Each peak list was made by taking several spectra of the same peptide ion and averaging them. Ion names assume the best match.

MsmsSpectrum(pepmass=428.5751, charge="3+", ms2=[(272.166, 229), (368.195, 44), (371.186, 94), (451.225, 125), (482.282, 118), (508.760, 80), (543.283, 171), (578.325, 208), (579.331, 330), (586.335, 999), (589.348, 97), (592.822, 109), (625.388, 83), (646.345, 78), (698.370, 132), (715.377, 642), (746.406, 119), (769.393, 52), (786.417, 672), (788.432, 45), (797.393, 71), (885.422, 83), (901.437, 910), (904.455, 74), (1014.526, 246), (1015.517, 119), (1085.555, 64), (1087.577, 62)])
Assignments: y2 +PR = 272.166 | y4 +WK = 586.335 | y5 +E = 715.377 | y6 +A = 786.417 | y7 +D = 901.437 | y7 2+ = 451.225 | y8 +L = 1014.526 | y9 +A = 1085.555 | y9 2+ = 543.283 | y10 2+ +V = 592.822 | b7 = 698.370 | y6-NH3 = 769.393 | internal-ALDA = 371.186 | y8 13C = 1015.517
Ranked matches:
1) VVALDAEWKPR (99%)
Modifications: none | Calculated monoisotopic mass: 1282.7034 Da | Explained intensity: 75%

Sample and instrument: The biological source of the sample is Zea mays. Tandem mass spectra were obtained by CID.